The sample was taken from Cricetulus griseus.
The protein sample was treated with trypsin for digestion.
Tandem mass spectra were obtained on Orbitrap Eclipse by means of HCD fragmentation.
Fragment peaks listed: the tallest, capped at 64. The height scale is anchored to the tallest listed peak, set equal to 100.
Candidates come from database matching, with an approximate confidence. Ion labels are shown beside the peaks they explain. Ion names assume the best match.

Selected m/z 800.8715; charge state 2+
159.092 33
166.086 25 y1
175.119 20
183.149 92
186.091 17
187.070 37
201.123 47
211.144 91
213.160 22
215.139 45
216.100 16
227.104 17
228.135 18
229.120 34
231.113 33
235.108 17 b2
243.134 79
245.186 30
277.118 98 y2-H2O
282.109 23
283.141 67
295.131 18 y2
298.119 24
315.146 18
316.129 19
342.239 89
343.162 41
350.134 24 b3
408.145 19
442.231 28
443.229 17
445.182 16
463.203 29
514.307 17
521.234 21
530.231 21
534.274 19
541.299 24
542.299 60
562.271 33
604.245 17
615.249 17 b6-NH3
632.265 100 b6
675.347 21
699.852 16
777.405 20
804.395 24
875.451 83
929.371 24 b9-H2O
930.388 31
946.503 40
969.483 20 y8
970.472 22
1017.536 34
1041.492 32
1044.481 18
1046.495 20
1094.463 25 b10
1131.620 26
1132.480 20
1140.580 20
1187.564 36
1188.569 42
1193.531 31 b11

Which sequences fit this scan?
FSDPGQPMSFVLEF
Reliability: 99%
Other candidates: n/a

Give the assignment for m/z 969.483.
m/z: 969.483 | Ion: y8 | Description: the last 8 residues (PMSFVLEF), charge 1+

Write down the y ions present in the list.
y1, y2 and y8.

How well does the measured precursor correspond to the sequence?
The error is +0.3 ppm relative to the theoretical m/z of 800.8712.

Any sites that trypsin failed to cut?
No missed cleavages.